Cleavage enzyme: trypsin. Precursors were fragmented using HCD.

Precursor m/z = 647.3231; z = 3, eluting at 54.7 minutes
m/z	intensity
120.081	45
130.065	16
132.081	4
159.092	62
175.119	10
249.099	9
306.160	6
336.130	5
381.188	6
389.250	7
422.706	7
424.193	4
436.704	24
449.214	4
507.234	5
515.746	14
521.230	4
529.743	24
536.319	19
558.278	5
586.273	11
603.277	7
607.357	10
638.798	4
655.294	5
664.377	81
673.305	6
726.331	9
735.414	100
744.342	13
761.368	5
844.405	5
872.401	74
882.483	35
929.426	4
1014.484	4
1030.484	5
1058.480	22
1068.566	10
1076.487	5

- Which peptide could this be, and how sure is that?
  [-17.0265]-QHSLHSAQWFAGAFTLR - 0.99

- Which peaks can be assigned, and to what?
  120.081 = immonium F | 159.092 = immonium W | 175.119 = y1 | 249.099 = b2 | 336.130 = b3 | 389.250 = y3 | 424.193 = internal-HSAQ | 436.704 = b8++ | 449.214 = b4 | 521.230 = b9-NH3++ | 529.743 = b9++ | 536.319 = y4 | 558.278 = a5 | 586.273 = b5 | 603.277 = b10++ | 607.357 = y5 | 638.798 = b11++ | 655.294 = b6-H2O | 664.377 = y6 | 673.305 = b6 | 726.331 = b7-H2O | 735.414 = y7 | 744.342 = b7 | 844.405 = a8 | 872.401 = b8 | 882.483 = y8 | 1030.484 = a9 | 1058.480 = b9 | 1068.566 = y9